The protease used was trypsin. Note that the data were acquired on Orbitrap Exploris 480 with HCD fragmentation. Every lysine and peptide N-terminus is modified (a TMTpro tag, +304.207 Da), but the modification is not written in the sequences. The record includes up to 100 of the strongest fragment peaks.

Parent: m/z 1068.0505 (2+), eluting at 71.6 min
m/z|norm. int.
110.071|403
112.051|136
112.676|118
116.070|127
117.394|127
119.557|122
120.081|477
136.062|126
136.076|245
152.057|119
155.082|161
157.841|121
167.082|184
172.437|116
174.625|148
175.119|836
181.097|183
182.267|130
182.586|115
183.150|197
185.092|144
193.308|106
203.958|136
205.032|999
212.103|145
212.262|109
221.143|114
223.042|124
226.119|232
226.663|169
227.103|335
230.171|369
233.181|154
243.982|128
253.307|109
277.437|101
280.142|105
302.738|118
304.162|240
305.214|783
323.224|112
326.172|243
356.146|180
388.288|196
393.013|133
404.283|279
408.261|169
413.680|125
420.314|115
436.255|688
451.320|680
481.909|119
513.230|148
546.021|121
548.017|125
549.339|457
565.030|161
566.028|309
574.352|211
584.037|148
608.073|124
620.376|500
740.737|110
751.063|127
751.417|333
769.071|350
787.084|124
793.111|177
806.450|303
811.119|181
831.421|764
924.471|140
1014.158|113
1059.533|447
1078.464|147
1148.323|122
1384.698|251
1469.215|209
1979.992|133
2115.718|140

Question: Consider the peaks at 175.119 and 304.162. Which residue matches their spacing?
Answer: Delta = 129.043; match: glutamate (E) (residue mass 129.043).

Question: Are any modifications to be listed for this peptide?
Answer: No, none to report.

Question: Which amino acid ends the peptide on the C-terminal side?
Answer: Arginine, R.

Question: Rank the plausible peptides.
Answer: MLAMPIDLDTLSPEER
Confidence: 0.99
Lower-ranked matches: none close

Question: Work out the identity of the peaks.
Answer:
| m/z | ion |
|---|---|
| 175.119 | y1 |
| 304.162 | y2 |
| 305.214 | tag ion |
| 326.172 | internal-PID |
| 356.146 | internal-PEE |
| 408.261 | a1 |
| 436.255 | b1 |
| 513.230 | y4-NH3 |
| 549.339 | b2 |
| 620.376 | b3 |
| 751.417 | b4 |
| 831.421 | y7 |
| 1059.533 | y9 |
| 1384.698 | y12 |

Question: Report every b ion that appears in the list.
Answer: b1, b2, b3 and b4.

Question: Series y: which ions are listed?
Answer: y1, y2, y7, y9 and y12.

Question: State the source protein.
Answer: Large ribosomal subunit protein mL55 (MRPL55, Q7Z7F7), residues 74 to 89.